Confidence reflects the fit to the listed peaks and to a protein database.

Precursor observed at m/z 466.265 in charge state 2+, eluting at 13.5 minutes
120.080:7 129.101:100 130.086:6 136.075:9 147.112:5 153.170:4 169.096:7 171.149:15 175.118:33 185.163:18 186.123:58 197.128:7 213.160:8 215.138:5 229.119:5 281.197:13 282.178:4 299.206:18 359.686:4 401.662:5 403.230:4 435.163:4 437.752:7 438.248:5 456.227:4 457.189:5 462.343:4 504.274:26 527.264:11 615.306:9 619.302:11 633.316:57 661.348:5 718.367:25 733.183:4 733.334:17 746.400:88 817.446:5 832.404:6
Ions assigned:
- b2-NH3, 169.10
- y1, 175.12
- b2, 186.12
- internal TL-H2O, 197.13
- internal TL, 215.14
- internal LD, 229.12
- b3-H2O, 281.20
- b3-NH3, 282.18
- b3, 299.21
- y3, 403.23
- y7++, 437.75
- y4, 504.27
- y5-H2O, 615.31
- y5, 633.32
- y6, 746.40
Possible sequences:
  GKIETLDR	99%
Modified residues: none
Molecular formula: C39H70N12O14
Explained intensity: 54%
Bonds covered: 6 of 7
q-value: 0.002
Protein: NADAR domain-containing protein (sna-3, Q9GYR5)
Organism: Caenorhabditis elegans
Order not shown by the fragments: L6-D7

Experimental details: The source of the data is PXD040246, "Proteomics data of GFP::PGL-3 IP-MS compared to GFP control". The sample was obtained from Caenorhabditis elegans. Experimental condition: material: embryos; treatment: heat stress (26 °C); extract: GFP-Trap immunoprecipitation. Proteins were cut into peptides with trypsin. Spectra from Orbitrap Exploris 480, fragmentation method HCD.